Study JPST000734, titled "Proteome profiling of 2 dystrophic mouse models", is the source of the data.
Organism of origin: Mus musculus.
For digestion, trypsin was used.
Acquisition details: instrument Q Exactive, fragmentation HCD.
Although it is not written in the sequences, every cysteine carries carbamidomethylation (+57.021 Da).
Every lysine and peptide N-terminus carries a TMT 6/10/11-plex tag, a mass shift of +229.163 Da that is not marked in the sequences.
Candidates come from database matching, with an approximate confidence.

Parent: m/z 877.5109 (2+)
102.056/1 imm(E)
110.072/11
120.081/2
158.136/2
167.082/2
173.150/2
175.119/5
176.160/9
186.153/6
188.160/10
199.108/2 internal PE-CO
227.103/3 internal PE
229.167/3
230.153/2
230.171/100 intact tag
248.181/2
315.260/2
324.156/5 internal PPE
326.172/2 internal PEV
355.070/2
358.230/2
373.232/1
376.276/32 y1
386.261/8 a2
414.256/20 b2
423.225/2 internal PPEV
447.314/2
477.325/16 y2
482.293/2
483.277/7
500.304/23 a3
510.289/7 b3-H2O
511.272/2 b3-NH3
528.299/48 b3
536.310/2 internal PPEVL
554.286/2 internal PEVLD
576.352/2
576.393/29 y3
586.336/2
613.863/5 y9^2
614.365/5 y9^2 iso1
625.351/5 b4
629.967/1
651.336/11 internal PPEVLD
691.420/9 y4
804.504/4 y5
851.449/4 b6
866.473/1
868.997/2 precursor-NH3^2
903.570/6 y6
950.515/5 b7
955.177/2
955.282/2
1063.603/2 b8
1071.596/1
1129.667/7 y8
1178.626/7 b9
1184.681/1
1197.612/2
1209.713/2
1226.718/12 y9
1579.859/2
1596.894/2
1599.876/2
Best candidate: PSNPPEVLDVTK - high
Modified residues: only the fixed ones
Calculated monoisotopic mass: 1753.0027 Da
Error: +2.6 ppm
Explained intensity: 80%
Bond coverage: 9 of 11
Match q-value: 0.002
Source protein: Titin (Ttn, A2ASS6)
Organism: Mus musculus
Termini: one end was not made by the enzyme
Order taken from the database: P1-S2, P5-E6